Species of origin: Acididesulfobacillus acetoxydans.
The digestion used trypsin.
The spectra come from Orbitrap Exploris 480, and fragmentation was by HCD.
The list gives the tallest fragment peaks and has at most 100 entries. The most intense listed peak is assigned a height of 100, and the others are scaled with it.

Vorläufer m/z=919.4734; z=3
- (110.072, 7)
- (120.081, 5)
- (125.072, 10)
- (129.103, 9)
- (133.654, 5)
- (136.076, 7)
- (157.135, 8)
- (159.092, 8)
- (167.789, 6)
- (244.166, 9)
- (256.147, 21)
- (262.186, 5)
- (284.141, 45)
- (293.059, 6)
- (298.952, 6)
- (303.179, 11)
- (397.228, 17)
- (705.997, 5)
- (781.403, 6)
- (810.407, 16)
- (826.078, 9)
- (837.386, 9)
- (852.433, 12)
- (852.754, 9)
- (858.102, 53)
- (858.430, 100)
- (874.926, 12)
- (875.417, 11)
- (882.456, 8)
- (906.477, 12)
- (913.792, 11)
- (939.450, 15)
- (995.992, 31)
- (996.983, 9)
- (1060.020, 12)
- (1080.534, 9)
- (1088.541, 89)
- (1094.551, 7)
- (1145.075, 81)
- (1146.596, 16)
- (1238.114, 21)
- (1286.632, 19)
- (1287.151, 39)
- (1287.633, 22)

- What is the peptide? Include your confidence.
  LAPWLGQLEEWRQENPLTYEQR [very strong, 99%]

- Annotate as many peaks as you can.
  303.179 -> y2; 906.477 -> y7; 810.407 -> y12²⁺; 874.926 -> y13²⁺; 939.450 -> y14²⁺; 995.992 -> y15²⁺; 1060.020 -> y16²⁺; 1088.541 -> y17²⁺; 1145.075 -> y18²⁺; 1238.114 -> y19²⁺; 1286.632 -> y20²⁺; 858.102 -> y20³⁺; 157.135 -> a2; 913.792 -> p-NH3³⁺; 256.147 -> PW-CO internal; 284.141 -> PW internal; 397.228 -> PWL internal; 136.076 -> imm. Y; 159.092 -> imm. W; 858.430 -> y20³⁺ M+1